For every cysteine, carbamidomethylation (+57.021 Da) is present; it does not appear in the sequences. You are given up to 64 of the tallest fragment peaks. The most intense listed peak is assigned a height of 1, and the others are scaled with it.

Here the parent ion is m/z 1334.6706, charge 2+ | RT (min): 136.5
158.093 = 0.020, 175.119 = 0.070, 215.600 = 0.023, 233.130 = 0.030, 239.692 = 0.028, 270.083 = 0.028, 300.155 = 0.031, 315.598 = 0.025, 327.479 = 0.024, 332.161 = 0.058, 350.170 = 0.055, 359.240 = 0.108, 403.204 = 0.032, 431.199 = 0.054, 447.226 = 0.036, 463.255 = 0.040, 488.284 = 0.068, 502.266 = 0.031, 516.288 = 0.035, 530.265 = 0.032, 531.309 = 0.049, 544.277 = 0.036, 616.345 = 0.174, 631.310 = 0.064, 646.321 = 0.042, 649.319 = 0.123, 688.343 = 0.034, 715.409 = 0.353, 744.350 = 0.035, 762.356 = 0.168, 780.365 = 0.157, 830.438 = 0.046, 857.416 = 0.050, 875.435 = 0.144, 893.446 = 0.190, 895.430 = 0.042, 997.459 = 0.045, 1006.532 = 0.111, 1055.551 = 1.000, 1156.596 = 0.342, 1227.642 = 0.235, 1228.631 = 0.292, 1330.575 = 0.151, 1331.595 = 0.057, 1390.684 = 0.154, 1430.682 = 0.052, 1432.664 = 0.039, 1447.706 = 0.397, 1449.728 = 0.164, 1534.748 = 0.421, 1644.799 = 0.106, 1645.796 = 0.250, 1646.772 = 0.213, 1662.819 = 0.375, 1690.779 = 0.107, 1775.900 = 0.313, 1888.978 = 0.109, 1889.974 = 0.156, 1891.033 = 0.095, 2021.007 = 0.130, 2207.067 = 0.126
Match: TTFLGEMLIQSGYATPQDVQEALR, probability 0.99
Monoisotopic mass: 2667.3214 Da; Precursor mass error: +2.0 ppm; Precursor neutral mass: 2667.327 Da
What each peak is:
1055.551 y9
1534.748 y14
1447.706 y13
1662.819 y15
715.409 y6
1156.596 y10
1775.900 y16
1645.796 y15-NH3
1227.642 y11
893.446 b8
616.345 y5
762.356 b7-H2O
780.365 b7
1889.974 y17 13C
1390.684 y12
875.435 b8-H2O
649.319 b6
1006.532 b9
1888.978 y17
359.240 y3
1644.799 y15-H2O
175.119 y1
488.284 y4
631.310 b6-H2O
332.161 b3-H2O
350.170 b3
431.199 int LGEM
1430.682 y13-NH3
830.438 y7
463.255 b4
447.226 int FLGE
300.155 int LGE
502.266 b5-H2O
158.093 y1-NH3

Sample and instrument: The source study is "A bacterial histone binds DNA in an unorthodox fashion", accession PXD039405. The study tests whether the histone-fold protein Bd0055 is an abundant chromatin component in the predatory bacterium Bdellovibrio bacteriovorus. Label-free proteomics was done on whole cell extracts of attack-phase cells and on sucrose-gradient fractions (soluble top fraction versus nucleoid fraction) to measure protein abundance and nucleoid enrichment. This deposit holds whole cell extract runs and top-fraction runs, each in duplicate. Sample details: organism: Bdellovibrio bacteriovorus; material: cells; extract: whole cell extract; method: Q Exactive, HCD, 120 min gradient. The digest was prepared with trypsin. Fragmented by HCD.